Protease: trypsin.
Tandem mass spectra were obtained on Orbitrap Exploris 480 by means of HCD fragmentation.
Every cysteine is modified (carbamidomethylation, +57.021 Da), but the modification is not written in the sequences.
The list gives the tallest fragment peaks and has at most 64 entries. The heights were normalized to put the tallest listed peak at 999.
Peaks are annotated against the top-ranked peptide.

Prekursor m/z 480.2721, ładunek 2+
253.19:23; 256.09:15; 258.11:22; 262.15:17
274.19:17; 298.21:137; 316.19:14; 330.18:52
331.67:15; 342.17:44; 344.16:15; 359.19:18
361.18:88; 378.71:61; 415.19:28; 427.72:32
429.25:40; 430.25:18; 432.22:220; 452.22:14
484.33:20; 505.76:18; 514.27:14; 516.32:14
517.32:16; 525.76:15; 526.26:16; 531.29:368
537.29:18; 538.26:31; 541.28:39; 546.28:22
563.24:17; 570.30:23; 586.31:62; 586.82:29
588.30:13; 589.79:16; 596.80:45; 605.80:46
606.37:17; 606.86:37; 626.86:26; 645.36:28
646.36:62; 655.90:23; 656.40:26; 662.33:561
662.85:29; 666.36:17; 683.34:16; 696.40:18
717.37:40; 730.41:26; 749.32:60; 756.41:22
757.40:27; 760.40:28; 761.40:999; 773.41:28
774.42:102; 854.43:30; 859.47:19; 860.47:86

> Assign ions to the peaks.
258.11,internal AGE
298.21,b3
330.18,internal VVM
331.67,y6²⁺
344.16,y3-NH3
361.18,y3
415.19,y4-NH3
429.25,b4
432.22,y4
514.27,y5-NH3
531.29,y5
662.33,y6
761.40,y7
860.47,y8

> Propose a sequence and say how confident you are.
VVVMVAGER
Assignment confidence: very strong, 99%
Alternatives: n/a

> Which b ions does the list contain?
b3 and b4.